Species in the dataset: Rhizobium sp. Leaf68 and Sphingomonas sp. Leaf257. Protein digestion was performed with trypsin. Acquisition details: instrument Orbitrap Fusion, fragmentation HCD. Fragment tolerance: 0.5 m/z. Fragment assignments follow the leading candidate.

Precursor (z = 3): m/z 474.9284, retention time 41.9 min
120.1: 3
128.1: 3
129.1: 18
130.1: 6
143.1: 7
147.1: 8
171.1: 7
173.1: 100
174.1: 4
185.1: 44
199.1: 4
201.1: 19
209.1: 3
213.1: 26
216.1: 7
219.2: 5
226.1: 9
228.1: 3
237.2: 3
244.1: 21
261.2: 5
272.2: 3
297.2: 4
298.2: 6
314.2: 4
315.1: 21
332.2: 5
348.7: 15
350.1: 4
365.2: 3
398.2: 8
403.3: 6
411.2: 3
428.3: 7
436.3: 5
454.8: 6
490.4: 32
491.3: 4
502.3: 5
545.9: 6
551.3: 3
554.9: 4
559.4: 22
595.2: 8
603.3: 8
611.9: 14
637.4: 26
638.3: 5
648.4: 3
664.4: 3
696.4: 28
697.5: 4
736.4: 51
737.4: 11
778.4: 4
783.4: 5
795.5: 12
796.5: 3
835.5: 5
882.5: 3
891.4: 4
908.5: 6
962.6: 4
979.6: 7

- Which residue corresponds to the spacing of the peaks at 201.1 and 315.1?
  Delta = 114.0; match: asparagine (N) (residue mass 114.0).

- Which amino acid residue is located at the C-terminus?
  Lysine [K].

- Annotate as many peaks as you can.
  [(147.1, "y1 +K"), (261.2, "y2 +N"), (332.2, "y3 +A"), (502.3, "y5 +GI"), (559.4, "y6 +G"), (696.4, "y7 +H"), (348.7, "y7++"), (795.5, "y8 +V"), (398.2, "y8++"), (908.5, "y9 +L"), (454.8, "y9++"), (979.6, "y10 +A"), (490.4, "y10++"), (554.9, "y11++ +E"), (611.9, "y12++ +N"), (201.1, "b2 +SL"), (315.1, "b3 +N"), (129.1, "y1-H2O"), (244.1, "y2-NH3"), (314.2, "y3-H2O"), (428.3, "y4-NH3"), (962.6, "y10-NH3"), (297.2, "b3-H2O"), (298.2, "b3-NH3"), (173.1, "a2"), (697.5, "y7 M+1"), (796.5, "y8 M+1")]

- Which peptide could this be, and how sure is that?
  - SLNEALVHGGIANK [secure]

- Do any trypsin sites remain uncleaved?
  Zero.